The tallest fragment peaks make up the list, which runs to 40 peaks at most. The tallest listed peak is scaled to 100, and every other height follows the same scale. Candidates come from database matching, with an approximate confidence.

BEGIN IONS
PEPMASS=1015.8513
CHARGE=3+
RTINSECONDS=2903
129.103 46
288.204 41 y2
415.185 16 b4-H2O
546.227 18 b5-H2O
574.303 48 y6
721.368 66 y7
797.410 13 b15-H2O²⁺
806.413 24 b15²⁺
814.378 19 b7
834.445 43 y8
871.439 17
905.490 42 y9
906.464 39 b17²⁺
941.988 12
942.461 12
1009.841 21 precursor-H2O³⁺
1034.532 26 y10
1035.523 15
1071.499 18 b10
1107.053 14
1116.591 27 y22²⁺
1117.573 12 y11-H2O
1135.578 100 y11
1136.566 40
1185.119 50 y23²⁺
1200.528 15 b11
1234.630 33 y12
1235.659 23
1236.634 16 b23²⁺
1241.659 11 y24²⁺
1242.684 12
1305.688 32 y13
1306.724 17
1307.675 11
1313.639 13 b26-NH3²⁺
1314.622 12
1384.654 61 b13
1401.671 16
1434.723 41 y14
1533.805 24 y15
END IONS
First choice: ETTTMIHGAEELAKVEAVTEALFGGGDLR (firm, 99%)
Modifications: none; Elemental formula: C131H213N35O46S; Theoretical neutral mass: 3044.5125 Da; Bonds covered: 17 of 28; Protein: Tyrosine--tRNA ligase (tyrS, A0A4P6HU74); Protein positions: 303-331; Measured neutral mass: 3044.532 Da; Residues whose order the peaks leave open: E1-M5, G8-E10, L12-A13, G24-D27, L28-R29

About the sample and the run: Experimental condition: material: cells; genotype: wild type; treatment: electron donor: ethanol; dose: 20 mM; medium: sulfate basal medium with cobalt and vitamin B12; time: mid-exponential phase. Protein digestion was performed with trypsin. Recorded with HCD fragmentation (instrument: Orbitrap Exploris 480).